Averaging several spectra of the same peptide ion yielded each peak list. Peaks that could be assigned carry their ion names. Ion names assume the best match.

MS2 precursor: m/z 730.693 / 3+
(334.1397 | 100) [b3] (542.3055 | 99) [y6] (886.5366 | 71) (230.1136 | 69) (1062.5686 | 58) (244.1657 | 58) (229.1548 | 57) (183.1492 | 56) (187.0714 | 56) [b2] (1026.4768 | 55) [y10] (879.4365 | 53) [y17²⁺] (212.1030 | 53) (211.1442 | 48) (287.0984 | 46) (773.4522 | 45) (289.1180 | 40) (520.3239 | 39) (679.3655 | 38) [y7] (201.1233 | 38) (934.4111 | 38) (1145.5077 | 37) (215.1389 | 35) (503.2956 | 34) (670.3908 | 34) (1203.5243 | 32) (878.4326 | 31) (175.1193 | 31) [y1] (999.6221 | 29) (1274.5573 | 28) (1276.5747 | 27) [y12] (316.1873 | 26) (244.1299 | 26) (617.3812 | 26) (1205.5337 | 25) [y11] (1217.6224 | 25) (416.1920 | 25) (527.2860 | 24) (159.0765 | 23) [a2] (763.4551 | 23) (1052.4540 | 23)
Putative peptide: DAFVGPTLIAY[+15.9949]SMEHPGAAAR
Assignment confidence: 0.90
Not ruled out: none found
Molecular formula: C97H148N26O30S
Intensity explained: 30%

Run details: Species: Escherichia coli. The spectra were recorded with HCD fragmentation.